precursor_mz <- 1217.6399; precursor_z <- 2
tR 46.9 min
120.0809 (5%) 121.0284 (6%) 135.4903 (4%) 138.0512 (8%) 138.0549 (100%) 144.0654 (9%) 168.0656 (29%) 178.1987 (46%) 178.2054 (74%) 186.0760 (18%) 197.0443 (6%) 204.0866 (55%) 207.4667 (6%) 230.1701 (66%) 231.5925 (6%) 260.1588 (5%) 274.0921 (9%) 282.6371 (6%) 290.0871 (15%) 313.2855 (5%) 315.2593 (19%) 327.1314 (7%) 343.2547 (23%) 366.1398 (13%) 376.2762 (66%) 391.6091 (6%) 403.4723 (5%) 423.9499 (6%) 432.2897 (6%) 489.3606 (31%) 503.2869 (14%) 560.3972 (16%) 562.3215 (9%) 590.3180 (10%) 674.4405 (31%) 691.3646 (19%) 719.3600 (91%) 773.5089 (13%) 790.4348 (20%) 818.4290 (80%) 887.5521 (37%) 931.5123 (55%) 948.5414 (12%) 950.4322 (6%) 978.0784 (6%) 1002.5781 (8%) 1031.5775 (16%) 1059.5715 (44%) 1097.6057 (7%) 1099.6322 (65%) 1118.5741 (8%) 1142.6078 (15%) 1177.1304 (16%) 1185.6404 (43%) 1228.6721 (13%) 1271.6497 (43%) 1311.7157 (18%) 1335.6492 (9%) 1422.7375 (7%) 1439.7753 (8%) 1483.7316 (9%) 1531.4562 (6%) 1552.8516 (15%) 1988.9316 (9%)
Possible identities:
1. [TMT6plex]-IC[Carbamidomethyl]SEVLQM[Oxidation]EPDNVNALK[TMT6plex], probability 0.99
Calculated monoisotopic mass: 2433.2649 Da | Bonds covered: 16 of 16 | Taxon: Mus musculus | Order taken from the database: none
Peaks accounted for:
120.0809 (5%)[unknown] 121.0284 (6%)[unknown] 135.4903 (4%)[unknown] 138.0512 (8%)[unknown] 138.0549 (100%)[unknown] 144.0654 (9%)[unknown] 168.0656 (29%)[unknown] 178.1987 (46%)[unknown] 178.2054 (74%)[unknown] 186.0760 (18%)[unknown] 197.0443 (6%)[unknown] 204.0866 (55%)[unknown] 207.4667 (6%)[unknown] 230.1701 (66%)[intact tag] 231.5925 (6%)[unknown] 260.1588 (5%)[unknown] 274.0921 (9%)[unknown] 282.6371 (6%)[unknown] 290.0871 (15%)[unknown] 313.2855 (5%)[unknown] 315.2593 (19%)[a1+] 327.1314 (7%)[internal-PDN] 343.2547 (23%)[b1+] 366.1398 (13%)[unknown] 376.2762 (66%)[y1+] 391.6091 (6%)[unknown] 403.4723 (5%)[unknown] 423.9499 (6%)[unknown] 432.2897 (6%)[unknown] 489.3606 (31%)[y2+] 503.2869 (14%)[b2+] 560.3972 (16%)[y3+] 562.3215 (9%)[a3+] 590.3180 (10%)[b3+] 674.4405 (31%)[y4+] 691.3646 (19%)[a4+] 719.3600 (91%)[b4+] 773.5089 (13%)[y5+] 790.4348 (20%)[a5+] 818.4290 (80%)[b5+] 887.5521 (37%)[y6+] 931.5123 (55%)[b6+] 948.5414 (12%)[unknown] 950.4322 (6%)[unknown] 978.0784 (6%)[unknown] 1002.5781 (8%)[y7+] 1031.5775 (16%)[a7+] 1059.5715 (44%)[b7+] 1097.6057 (7%)[unknown] 1099.6322 (65%)[y8+] 1118.5741 (8%)[unknown] 1142.6078 (15%)[b8-CH4SO+] 1177.1304 (16%)[unknown] 1185.6404 (43%)[prec-CH4SO++] 1228.6721 (13%)[y9+] 1271.6497 (43%)[b9-CH4SO+] 1311.7157 (18%)[y10-CH4SO+] 1335.6492 (9%)[b9+] 1422.7375 (7%)[unknown] 1439.7753 (8%)[y11-CH4SO+] 1483.7316 (9%)[b11-CH4SO+] 1531.4562 (6%)[unknown] 1552.8516 (15%)[y12-CH4SO+] 1988.9316 (9%)[unknown]

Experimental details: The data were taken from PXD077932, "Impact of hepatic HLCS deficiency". Derived from Mus musculus. The sample: run type: fraction series; material: liver; genotype: Hlcs floxed; time: 24 h fasted; tmt mix: eGFP-injected control and iCre-injected Hlcs liver knockout; fraction: 1. Digestion was done with trypsin. The measurements used Orbitrap Fusion Lumos as the mass spectrometer and HCD for fragmentation.